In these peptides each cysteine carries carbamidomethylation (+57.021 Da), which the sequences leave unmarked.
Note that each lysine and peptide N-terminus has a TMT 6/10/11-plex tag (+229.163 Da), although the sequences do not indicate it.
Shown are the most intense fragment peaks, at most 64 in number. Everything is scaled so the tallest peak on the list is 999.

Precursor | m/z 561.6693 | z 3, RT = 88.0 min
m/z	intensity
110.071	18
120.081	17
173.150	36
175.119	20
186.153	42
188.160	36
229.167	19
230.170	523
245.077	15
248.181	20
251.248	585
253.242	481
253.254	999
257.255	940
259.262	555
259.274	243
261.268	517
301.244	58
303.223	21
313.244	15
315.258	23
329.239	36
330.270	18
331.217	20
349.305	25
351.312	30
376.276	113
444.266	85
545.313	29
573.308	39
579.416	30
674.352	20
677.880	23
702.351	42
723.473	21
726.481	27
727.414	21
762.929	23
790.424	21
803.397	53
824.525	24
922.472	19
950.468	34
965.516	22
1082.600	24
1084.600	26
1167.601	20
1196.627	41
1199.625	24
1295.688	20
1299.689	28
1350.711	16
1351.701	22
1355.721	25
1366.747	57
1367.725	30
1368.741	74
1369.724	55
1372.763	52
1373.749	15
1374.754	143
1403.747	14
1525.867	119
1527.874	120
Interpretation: VDEETFKK [highly likely, 90%]
Modified residues: only the fixed ones
Elemental formula: C68[13C]12H130N13[15N]3O22
Intensity explained: 16%
Protein match: Probable aminopeptidase NPEPL1 (MGAL_10B055166, A0A8B6E1B2)
Protein's organism: Mytilus galloprovincialis
Stretches of unproven order: none
Annotation:
* 120.081 = Imm-F
* 230.170 = tag ion
* 301.244 = a1
* 329.239 = b1
* 376.276 = y1
* 444.266 = b2
* 545.313 = a3
* 573.308 = b3
* 674.352 = a4
* 677.880 = y7^2+
* 702.351 = b4
* 803.397 = b5
* 922.472 = a6
* 950.468 = b6

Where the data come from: The sample was taken from Mytilus galloprovincialis. The sample: material: oocytes; multiplexed conditions: seawater control, DMSO 1.5 M, ethylene glycol 1.5 M, each cryoprotectant with flash freezing or monitored slow freezing; fraction: 4. Proteolysis was carried out with trypsin. Measured on LTQ Orbitrap Elite.